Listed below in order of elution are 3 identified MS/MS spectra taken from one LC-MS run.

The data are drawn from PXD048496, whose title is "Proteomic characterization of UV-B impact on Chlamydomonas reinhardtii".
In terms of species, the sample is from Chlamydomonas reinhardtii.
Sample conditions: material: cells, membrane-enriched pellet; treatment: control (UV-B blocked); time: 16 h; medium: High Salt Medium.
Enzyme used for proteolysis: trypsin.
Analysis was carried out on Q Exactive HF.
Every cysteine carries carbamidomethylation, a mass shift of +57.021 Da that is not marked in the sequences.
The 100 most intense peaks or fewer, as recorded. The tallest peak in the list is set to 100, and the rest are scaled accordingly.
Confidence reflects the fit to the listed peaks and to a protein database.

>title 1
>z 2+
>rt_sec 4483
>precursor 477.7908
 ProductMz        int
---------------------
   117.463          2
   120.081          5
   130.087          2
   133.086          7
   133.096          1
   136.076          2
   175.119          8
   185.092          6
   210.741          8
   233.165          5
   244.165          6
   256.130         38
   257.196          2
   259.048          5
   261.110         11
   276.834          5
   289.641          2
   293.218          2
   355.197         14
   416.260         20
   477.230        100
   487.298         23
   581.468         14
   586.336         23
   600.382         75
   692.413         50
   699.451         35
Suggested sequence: (+27.99)-GVAVLAGALR
Match confidence: highly likely, 90%
Alternatives: -
Monoisotopic mass: 953.5658 Da
Precursor neutral mass: 953.567 Da
Assigned peaks:
600.38  y6
256.13  b3
699.45  y7
487.30  y5
416.26  y4
355.20  b4
175.12  y1
185.09  b2

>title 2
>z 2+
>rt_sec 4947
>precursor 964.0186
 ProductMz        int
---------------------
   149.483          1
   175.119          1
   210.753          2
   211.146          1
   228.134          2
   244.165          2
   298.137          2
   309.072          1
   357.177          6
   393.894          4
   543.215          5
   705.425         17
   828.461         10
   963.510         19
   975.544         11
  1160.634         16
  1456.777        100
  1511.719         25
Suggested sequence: VQELPEAALFLATPEAAR selected as M+1
Match confidence: highly likely, 90%
Alternatives: -
Monoisotopic mass: 1925.0258 Da
Precursor neutral mass: 1926.023 Da (M+1 peak)
Assigned peaks:
1456.78  y14
828.46  y8
357.18  b3
228.13  b2
298.14  internal-PEA
211.15  internal-LP
175.12  y1

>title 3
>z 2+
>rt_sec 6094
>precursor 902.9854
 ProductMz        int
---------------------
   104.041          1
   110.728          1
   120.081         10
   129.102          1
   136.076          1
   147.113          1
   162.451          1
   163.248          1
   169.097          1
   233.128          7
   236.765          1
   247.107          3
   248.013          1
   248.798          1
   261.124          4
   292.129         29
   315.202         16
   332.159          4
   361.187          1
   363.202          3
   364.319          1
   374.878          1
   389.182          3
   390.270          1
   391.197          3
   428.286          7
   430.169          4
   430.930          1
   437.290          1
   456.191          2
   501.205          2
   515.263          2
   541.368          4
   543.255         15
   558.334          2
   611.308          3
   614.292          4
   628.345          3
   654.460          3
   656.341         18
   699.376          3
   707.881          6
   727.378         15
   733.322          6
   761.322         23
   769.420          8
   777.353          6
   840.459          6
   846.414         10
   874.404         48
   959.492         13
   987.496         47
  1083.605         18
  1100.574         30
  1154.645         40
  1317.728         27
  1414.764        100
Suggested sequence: SGFVPYAGD(-18.01)GFALLLPAK
Match confidence: highly likely, 85%
Alternatives: -
Monoisotopic mass: 1803.9560 Da
Precursor neutral mass: 1803.956 Da
Assigned peaks:
1414.76  y14
1154.65  y12
292.13  b3
1317.73  y13
1083.61  y11
315.20  y3
120.08  immonium F
233.13  internal-PY-CO
428.29  y4
707.88  y14 2+
332.16  internal-PYA
261.12  internal-PY
541.37  y5
654.46  y6
699.38  y14-NH3 2+
363.20  a4
391.20  b4
389.18  internal-PYAG
147.11  y1
136.08  immonium Y
169.10  internal-PA
129.10  y1-H2O